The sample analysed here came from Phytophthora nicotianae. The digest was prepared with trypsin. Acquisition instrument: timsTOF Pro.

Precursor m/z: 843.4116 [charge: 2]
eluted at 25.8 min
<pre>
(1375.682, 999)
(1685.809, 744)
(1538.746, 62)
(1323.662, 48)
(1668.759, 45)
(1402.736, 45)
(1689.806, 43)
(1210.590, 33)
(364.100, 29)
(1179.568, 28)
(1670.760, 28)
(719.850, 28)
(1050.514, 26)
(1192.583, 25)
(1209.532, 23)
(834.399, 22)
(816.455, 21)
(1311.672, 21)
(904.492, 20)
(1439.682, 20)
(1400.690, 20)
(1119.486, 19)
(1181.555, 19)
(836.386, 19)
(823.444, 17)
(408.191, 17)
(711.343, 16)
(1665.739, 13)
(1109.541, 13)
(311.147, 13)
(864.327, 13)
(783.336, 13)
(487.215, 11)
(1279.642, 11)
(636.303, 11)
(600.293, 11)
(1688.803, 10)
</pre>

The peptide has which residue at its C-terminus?
Residue: lysine (K).

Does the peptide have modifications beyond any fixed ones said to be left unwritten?
Yes, the peptide bears oxidation on M6.

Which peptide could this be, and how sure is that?
FYPVEM(+15.99)SPTLSAAEK
Confidence: 0.99

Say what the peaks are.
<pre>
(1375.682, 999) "y13"
(1685.809, 744) "p"
(1538.746, 62) "y14"
(1323.662, 48) "unknown"
(1668.759, 45) "unknown"
(1402.736, 45) "unknown"
(1689.806, 43) "unknown"
(1210.590, 33) "unknown"
(364.100, 29) "unknown"
(1179.568, 28) "y11"
(1670.760, 28) "unknown"
(719.850, 28) "unknown"
(1050.514, 26) "y10"
(1192.583, 25) "unknown"
(1209.532, 23) "unknown"
(834.399, 22) "p-H2O++"
(816.455, 21) "y8"
(1311.672, 21) "y13-CH4SO"
(904.492, 20) "unknown"
(1439.682, 20) "unknown"
(1400.690, 20) "unknown"
(1119.486, 19) "unknown"
(1181.555, 19) "b10"
(836.386, 19) "unknown"
(823.444, 17) "unknown"
(408.191, 17) "b3"
(711.343, 16) "unknown"
(1665.739, 13) "unknown"
(1109.541, 13) "unknown"
(311.147, 13) "unknown"
(864.327, 13) "unknown"
(783.336, 13) "b6"
(487.215, 11) "unknown"
(1279.642, 11) "unknown"
(636.303, 11) "b5"
(600.293, 11) "unknown"
(1688.803, 10) "unknown"
</pre>

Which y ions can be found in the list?
y8, y10, y11, y13 and y14.

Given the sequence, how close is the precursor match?
Against the calculated m/z of 843.4082, the error is +4.0 ppm.